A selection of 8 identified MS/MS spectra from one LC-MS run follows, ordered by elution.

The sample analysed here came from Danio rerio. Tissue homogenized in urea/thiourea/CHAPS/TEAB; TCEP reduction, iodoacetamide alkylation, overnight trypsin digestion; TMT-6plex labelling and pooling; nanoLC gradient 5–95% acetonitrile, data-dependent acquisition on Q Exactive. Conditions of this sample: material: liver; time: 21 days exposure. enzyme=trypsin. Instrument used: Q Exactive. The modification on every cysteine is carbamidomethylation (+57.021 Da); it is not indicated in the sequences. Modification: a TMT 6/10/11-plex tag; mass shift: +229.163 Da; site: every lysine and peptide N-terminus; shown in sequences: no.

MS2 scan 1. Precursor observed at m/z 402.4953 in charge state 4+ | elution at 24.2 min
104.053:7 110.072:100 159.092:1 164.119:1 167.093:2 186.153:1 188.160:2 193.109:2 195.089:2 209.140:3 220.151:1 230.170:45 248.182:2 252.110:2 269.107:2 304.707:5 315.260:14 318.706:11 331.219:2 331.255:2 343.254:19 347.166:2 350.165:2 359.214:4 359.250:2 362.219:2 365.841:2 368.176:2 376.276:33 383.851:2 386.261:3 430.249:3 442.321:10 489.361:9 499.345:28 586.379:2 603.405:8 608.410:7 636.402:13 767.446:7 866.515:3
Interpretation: IVGHMVHNLK selected as M+1
Probability: 0.99
Modifications: only the fixed ones
Monoisotopic mass: 1604.9590 Da
Organism: Danio rerio
Fragment ions: 376.276 = y1 +K, 489.361 = y2 +L, 603.405 = y3 +N, 343.254 = b1 +I, 442.321 = b2 +V, 499.345 = b3 +G, 636.402 = b4 +H, 318.706 = b4^2, 767.446 = b5 +M, 866.515 = b6 +V, 359.250 = y1-NH3, 586.379 = y3-NH3, 362.219 = y4-NH3^2, 315.260 = a1, 608.410 = a4, 167.093 = int. GH-CO, 195.089 = int. GH, 252.110 = int. HN, 269.107 = int. HM, 368.176 = int. HMV, 104.053 = imm. M, 110.072 = imm. H, 230.170 = tag ion

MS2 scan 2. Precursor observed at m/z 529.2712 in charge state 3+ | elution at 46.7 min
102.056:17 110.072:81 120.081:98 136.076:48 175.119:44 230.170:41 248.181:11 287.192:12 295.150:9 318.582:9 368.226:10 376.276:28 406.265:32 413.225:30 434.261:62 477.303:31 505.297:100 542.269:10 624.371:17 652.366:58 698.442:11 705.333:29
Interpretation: GFAFVEYETHR selected as M+1
Probability: 0.99
Modifications: only the fixed ones
Monoisotopic mass: 1583.7935 Da
Organism: Danio rerio
Fragment ions: 175.119 = y1 +R, 413.225 = y3 +TH, 542.269 = y4 +E, 705.333 = y5 +Y, 287.192 = b1 +G, 434.261 = b2 +F, 505.297 = b3 +A, 652.366 = b4 +F, 295.150 = y2-NH3, 406.265 = a2, 477.303 = a3, 624.371 = a4, 102.056 = imm. E, 110.072 = imm. H, 120.081 = imm. F, 136.076 = imm. Y, 230.170 = tag ion

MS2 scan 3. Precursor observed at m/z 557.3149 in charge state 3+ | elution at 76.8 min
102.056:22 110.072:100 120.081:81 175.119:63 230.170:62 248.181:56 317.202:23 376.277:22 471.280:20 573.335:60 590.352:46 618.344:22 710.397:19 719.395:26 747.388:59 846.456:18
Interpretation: SPGFEVIHGLLDR selected as M+1
Probability: 0.99
Modifications: only the fixed ones
Monoisotopic mass: 1667.9198 Da
Organism: Danio rerio
Fragment ions: 175.119 = y1 +R, 573.335 = y5, 710.397 = y6 +H, 317.202 = b1 +S, 471.280 = b3 +PG, 618.344 = b4 +F, 747.388 = b5 +E, 846.456 = b6 +V, 590.352 = a4, 719.395 = a5, 102.056 = imm. E, 110.072 = imm. H, 120.081 = imm. F, 230.170 = tag ion

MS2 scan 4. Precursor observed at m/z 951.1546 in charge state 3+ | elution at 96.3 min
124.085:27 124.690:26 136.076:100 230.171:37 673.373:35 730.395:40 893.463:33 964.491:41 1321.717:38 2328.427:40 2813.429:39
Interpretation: SLNEGYAQQFYPDVTEYLQK
Probability: 0.90
Modifications: only the fixed ones
Monoisotopic mass: 2850.4482 Da
Organism: Danio rerio
Fragment ions: 1321.717 = y9, 673.373 = b4, 730.395 = b5 +G, 893.463 = b6 +Y, 964.491 = b7 +A, 136.076 = imm. Y, 230.171 = tag ion

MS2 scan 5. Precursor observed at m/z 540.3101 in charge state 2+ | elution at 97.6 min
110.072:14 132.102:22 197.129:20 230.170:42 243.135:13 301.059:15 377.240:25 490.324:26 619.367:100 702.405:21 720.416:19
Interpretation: FLETVEL
Probability: 0.99
Modifications: only the fixed ones
Monoisotopic mass: 1078.6113 Da
Organism: Danio rerio
Fragment ions: 132.102 = y1 +L, 377.240 = b1 +F, 490.324 = b2 +L, 619.367 = b3 +E, 720.416 = b4 +T, 243.135 = y2-H2O, 702.405 = b4-H2O, 230.170 = tag ion

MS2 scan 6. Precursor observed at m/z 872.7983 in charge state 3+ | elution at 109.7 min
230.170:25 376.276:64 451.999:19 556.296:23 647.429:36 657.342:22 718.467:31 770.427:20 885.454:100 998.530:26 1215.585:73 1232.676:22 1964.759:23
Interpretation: PNDTLDLCGILNDDLAATVK
Probability: 0.90
Modifications: only the fixed ones
Monoisotopic mass: 2615.3882 Da
Organism: Danio rerio
Fragment ions: 376.276 = y1 +K, 647.429 = y4 +ATV, 718.467 = y5 +A, 556.296 = b3 +PND, 657.342 = b4 +T, 770.427 = b5 +L, 885.454 = b6 +D, 998.530 = b7 +L, 1215.585 = b9 +CG, 230.170 = tag ion

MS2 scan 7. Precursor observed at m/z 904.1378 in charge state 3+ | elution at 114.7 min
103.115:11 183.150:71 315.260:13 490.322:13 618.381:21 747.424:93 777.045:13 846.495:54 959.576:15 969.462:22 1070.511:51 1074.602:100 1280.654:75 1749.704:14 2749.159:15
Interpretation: IFQEVIDLGGEPITSSEYTGIGR
Probability: 0.90
Modifications: only the fixed ones
Monoisotopic mass: 2709.4064 Da
Organism: Danio rerio
Fragment ions: 969.462 = y9, 1070.511 = y10 +T, 1280.654 = y12 +PI, 490.322 = b2 +IF, 618.381 = b3 +Q, 747.424 = b4 +E, 846.495 = b5 +V, 959.576 = b6 +I, 1074.602 = b7 +D, 315.260 = a1

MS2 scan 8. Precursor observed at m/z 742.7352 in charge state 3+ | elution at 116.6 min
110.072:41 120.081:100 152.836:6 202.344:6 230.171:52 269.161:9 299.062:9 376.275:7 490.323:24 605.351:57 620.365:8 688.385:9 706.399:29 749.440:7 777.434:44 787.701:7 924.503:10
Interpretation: FLDTAFNLDAFKDHI selected as M+1
Probability: 0.90
Modifications: only the fixed ones
Monoisotopic mass: 2224.1934 Da
Organism: Danio rerio
Fragment ions: 269.161 = y2 +HI, 490.323 = b2 +FL, 605.351 = b3 +D, 706.399 = b4 +T, 777.434 = b5 +A, 924.503 = b6 +F, 688.385 = b4-H2O, 749.440 = a5, 110.072 = imm. H, 120.081 = imm. F, 230.171 = tag ion